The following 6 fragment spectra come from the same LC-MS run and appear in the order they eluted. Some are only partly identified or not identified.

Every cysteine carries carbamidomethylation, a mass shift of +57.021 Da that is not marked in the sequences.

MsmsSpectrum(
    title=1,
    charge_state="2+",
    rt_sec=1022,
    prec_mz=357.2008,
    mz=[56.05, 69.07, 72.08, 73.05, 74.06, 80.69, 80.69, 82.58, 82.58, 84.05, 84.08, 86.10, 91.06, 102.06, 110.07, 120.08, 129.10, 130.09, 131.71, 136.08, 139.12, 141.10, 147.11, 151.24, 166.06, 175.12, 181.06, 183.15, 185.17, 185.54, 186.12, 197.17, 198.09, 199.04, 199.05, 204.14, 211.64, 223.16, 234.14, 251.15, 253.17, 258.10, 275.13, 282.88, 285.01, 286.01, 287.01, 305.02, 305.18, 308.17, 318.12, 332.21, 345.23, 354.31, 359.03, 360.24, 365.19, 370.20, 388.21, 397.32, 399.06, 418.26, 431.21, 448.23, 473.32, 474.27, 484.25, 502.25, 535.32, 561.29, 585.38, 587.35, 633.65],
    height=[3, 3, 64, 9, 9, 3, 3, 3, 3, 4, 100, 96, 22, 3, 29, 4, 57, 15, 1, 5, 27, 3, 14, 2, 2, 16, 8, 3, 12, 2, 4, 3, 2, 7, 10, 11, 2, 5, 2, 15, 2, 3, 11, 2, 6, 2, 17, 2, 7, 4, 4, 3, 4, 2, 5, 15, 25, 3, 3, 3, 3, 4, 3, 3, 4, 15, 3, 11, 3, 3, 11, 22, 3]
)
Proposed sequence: unassigned
Precursor neutral mass: 712.387 Da

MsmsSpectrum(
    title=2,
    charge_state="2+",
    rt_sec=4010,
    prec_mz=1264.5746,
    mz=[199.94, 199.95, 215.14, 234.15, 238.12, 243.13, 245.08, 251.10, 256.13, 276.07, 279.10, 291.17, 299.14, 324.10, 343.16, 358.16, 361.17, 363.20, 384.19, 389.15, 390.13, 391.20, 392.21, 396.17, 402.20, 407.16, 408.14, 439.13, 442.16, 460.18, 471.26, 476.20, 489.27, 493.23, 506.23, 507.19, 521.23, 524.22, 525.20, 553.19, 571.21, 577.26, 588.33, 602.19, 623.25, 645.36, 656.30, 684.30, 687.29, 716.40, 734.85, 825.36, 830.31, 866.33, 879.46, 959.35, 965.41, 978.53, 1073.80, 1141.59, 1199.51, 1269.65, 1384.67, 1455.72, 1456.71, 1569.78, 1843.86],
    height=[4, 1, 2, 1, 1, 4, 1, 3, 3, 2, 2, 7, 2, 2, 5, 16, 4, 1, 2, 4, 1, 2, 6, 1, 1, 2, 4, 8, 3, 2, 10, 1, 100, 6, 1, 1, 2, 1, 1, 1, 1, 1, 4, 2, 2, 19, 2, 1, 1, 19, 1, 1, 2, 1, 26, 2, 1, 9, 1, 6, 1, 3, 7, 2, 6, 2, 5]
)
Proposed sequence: no peptide assigned
Precursor neutral mass: 2527.135 Da

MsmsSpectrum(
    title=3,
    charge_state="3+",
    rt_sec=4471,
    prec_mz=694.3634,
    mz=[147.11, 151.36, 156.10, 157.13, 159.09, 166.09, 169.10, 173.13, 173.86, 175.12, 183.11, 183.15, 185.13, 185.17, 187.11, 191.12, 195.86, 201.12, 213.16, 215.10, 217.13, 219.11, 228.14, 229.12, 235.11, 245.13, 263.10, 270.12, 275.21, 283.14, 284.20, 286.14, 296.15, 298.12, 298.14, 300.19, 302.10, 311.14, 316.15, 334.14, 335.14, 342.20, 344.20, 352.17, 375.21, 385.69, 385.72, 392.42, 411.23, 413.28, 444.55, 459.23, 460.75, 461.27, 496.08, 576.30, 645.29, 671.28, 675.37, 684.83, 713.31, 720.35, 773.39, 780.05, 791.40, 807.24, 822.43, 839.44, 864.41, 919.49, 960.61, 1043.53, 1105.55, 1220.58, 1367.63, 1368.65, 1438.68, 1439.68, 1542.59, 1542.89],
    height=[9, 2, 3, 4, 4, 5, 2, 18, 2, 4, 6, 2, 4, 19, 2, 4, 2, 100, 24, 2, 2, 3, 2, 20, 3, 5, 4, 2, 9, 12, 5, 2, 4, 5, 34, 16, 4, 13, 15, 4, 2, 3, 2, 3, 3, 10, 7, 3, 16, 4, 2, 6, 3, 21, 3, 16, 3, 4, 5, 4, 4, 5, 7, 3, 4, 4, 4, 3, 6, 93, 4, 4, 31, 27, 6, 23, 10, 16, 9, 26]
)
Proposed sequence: not identified
Precursor neutral mass: 2080.068 Da

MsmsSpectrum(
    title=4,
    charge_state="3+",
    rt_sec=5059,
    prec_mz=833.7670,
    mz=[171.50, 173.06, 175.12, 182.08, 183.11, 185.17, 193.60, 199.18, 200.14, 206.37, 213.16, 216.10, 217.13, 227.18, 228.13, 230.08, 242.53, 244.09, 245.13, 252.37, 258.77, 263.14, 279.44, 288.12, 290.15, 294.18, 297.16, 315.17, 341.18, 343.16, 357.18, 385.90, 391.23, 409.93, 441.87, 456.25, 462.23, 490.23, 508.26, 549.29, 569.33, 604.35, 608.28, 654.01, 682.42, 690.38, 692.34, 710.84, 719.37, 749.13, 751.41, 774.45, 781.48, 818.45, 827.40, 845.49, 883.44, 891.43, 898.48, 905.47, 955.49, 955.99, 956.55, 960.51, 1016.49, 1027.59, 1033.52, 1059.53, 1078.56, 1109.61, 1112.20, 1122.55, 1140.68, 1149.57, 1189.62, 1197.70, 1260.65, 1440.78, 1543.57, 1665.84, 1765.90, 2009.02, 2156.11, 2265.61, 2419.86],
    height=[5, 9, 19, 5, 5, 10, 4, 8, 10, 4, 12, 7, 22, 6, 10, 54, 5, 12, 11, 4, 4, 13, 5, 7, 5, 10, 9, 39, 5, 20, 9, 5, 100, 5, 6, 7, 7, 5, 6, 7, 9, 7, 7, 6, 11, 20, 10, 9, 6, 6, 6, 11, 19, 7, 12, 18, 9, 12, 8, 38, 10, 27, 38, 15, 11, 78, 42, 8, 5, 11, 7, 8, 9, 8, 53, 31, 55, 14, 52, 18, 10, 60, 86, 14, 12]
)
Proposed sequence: unknown
Precursor neutral mass: 2498.279 Da

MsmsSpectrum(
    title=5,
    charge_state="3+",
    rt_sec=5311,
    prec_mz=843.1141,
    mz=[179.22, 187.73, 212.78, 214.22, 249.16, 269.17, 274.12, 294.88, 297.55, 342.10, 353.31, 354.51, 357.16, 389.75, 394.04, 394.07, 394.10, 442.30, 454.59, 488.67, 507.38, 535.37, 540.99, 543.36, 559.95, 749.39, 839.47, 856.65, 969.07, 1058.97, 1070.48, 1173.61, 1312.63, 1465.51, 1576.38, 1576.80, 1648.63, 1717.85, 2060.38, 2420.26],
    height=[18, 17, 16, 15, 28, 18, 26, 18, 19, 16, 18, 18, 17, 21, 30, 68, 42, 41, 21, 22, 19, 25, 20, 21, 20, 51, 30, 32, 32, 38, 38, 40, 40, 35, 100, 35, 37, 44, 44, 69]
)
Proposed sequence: no confident match
Precursor neutral mass: 2526.320 Da

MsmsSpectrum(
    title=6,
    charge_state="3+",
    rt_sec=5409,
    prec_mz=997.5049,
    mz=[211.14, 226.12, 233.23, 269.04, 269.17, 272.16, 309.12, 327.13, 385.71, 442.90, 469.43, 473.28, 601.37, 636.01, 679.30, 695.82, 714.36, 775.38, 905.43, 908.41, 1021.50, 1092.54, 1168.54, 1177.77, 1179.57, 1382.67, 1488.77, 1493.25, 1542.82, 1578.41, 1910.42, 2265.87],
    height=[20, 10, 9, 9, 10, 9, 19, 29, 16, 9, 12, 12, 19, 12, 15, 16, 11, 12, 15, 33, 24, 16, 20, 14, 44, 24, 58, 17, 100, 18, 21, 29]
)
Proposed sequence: MKNGEEPQFTLNIPLVSAIMQSVSNDK [0.60]
Precursor neutral mass: 2989.493 Da
Assigned peaks: 272.16 is SAI internal, 908.41 is y8+, 1021.50 is y9+, 1092.54 is y10+, 1179.57 is y11+, 1488.77 is y14+

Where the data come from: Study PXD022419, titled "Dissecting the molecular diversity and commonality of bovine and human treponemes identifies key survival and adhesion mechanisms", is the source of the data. Sample details: organism: Treponema phagedenis; material: cell pellet. Digestion was done with trypsin. Mass spectrometer used: Q Exactive.